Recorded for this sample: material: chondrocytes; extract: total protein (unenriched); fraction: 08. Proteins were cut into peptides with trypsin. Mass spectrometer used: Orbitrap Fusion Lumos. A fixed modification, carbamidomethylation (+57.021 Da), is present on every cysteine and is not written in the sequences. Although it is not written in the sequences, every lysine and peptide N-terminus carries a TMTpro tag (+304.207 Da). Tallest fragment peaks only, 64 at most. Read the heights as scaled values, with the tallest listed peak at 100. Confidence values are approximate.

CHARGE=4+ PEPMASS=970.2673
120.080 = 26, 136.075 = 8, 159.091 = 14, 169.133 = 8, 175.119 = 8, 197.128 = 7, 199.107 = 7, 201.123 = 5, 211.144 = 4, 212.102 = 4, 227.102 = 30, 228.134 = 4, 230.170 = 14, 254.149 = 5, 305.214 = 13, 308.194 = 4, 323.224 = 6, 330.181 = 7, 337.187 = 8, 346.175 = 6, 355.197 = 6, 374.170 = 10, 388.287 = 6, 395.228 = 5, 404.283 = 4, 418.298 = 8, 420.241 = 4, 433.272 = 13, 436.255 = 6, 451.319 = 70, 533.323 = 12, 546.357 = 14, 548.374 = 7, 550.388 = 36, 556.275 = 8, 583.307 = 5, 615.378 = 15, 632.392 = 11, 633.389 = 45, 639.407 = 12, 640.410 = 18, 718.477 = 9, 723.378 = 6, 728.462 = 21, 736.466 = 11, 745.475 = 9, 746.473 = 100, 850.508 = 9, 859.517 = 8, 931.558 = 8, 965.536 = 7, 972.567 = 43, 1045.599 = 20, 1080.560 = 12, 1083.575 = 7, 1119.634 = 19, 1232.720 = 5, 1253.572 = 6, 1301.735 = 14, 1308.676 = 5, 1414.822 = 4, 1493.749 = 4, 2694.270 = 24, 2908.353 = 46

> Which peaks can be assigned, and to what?
451.319 = y1; 550.388 = y2; 736.466 = y3; 850.508 = y4; 965.536 = y5; 1080.560 = y6; 1308.676 = y8; 1493.749 = y10; 433.272 = b1; 546.357 = b2; 633.389 = b3; 746.473 = b4; 972.567 = b6; 1119.634 = b7; 1232.720 = b8; 615.378 = b3-18; 728.462 = b4-18; 1301.735 = b9-18; 1414.822 = b10-18; 718.477 = a4; 169.133 = int(PV-28); 197.128 = int(PV); 199.107 = int(PE-28); 201.123 = int(LS); 211.144 = int(LP); 227.102 = int(PE); 254.149 = int(PVG); 355.197 = int(PVGT); 374.170 = int(PEF); 583.307 = int(PVGTVE); 120.080 = immonium F; 159.091 = immonium W; 305.214 = cleaved tag

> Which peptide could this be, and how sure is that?
QLSLPEFISLPVGTVENQQGQDIDDNWVK
Posterior probability: 0.99

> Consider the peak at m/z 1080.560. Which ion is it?
At m/z 1080.560 the ion is y6, which denotes the last 6 residues (DDNWVK), charge 1+.

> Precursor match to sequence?
The theoretical value, m/z 970.2671, yields a relative error of +0.2 ppm.